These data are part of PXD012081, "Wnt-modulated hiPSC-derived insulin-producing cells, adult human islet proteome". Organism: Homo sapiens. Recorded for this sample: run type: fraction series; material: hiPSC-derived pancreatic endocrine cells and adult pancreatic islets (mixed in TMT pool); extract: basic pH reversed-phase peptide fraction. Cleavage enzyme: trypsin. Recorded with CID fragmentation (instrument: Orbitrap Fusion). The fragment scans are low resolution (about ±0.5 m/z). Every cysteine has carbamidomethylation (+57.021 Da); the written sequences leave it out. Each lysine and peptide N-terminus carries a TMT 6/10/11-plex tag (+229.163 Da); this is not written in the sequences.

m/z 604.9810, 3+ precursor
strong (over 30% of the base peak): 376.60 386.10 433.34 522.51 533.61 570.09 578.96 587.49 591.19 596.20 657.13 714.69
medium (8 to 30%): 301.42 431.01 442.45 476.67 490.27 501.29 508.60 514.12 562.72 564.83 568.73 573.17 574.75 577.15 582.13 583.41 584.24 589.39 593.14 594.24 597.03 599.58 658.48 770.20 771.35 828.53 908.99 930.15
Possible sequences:
  SHTAGSLCIGVDPNR (secure)
Modifications: only the fixed ones | Molecular formula: C72[13C]4H126N23[15N]O25S | Error: +3.3 ppm | Explained intensity: 35% | Taxon: Homo sapiens | Order taken from the database: S1-L7, C8-I9, G10-D12, P13-R15
Ions assigned:
386.10 y3
657.13 y6
930.15 y8
578.96 b9^2
714.69 b12^2
582.13 y5-18
522.51 y9^2 or b8^2
770.20 y7 or b6